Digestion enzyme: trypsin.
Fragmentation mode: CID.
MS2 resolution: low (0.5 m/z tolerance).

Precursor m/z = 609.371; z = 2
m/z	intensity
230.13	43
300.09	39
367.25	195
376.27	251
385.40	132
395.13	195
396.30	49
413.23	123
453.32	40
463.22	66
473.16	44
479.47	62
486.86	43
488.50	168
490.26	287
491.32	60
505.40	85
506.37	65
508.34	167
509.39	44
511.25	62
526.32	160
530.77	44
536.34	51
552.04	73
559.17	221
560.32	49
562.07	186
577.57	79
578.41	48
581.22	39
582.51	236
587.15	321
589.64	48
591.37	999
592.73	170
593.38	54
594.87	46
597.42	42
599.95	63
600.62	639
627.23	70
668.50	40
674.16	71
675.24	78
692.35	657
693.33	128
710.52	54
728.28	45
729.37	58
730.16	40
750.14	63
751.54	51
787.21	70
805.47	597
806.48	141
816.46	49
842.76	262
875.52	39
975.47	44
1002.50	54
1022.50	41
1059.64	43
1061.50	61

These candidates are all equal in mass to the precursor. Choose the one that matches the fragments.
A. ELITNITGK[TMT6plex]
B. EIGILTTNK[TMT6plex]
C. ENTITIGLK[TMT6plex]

B

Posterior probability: 99%
Interpreted peaks:
300.09,b3
376.27,y1
395.13,b4-18
396.30,b4-18 M+1
413.23,b4
488.50,y7^2
490.26,y2
491.32,y2 M+1
508.34,b5-18
509.39,b5-18 M+1
526.32,b5
591.37,y3
600.62,prec-18^2
692.35,y4
693.33,y4 M+1
805.47,y5
806.48,y5 M+1